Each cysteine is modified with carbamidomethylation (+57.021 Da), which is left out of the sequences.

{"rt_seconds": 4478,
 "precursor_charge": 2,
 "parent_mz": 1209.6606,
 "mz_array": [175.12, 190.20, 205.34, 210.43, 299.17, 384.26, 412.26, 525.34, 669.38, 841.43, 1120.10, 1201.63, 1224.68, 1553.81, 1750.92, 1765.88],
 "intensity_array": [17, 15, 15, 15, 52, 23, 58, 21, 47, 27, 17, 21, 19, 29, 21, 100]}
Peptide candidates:
1) IANLLKPDKEIVQDGDHMIIR (prob. 90%)
Monoisotopic mass: 2417.3101 Da
Error: -1.4 ppm
Bond coverage: 8 of 20
Precursor neutral mass: 2417.307 Da
Order not fixed by the main ion series: I1-N3, P7-D8, K9-D14, G15-D16, H17-I20
Ions assigned: y1 at 175.12, b3 at 299.17, y3-NH3 at 384.26, b4 at 412.26, b5 at 525.34, y5 at 669.38, y7 at 841.43, y13 at 1553.81, y15 at 1765.88

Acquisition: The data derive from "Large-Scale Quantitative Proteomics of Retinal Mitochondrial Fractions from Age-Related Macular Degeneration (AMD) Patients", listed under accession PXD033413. Source species: Homo sapiens. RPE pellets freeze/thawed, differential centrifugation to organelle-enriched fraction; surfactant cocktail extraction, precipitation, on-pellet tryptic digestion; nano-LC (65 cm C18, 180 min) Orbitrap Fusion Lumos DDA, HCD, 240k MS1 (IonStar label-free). Sample details: material: retinal pigment epithelium, organelle-enriched fraction; clinical group: no AMD (Minnesota Grading System stage 1). The protein sample was treated with trypsin for digestion. Recorded on Orbitrap Fusion Lumos.